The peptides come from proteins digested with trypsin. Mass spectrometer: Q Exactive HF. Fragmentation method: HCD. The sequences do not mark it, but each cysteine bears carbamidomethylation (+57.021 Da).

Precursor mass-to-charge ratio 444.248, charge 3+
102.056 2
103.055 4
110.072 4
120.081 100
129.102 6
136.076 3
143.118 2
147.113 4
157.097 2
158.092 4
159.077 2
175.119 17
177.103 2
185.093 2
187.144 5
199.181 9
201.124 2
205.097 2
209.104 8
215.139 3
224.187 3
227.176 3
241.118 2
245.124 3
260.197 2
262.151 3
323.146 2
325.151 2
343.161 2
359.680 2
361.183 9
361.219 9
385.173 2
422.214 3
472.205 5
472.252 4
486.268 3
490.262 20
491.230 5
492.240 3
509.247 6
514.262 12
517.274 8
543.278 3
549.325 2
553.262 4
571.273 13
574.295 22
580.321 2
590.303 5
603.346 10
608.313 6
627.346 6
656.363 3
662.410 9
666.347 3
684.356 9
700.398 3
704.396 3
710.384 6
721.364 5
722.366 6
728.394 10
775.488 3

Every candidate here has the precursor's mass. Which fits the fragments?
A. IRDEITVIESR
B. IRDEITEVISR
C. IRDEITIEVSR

Which one? C, IRDEITIEVSR. Matched b and y ion counts: 7 for A, 7 for B and 9 for C.

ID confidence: near certain
Interpreted peaks:
  175.119 y1+ +R
  262.151 y2+ +S
  361.219 y3+ +V
  490.262 y4+ +E
  603.346 y5+ +I
  704.396 y6+ +T
  514.262 b4+
  627.346 b5+ +I
  728.394 b6+ +T
  158.092 y1-NH3+
  245.124 y2-NH3+
  472.252 y4-H2O+
  710.384 b6-H2O+
  486.268 a4+
  700.398 a6+
  102.056 E immonium
Probably co-isolated: AHGGVSVFGGVGER, 3+, precursor 443.56. Ions: b2+ 209.104, b4+ 323.146, y3+ 361.183, b5+ 422.214, b6+ 509.247, y5+ 517.274, y6+ 574.295, b7+ 608.313, y7+ 721.364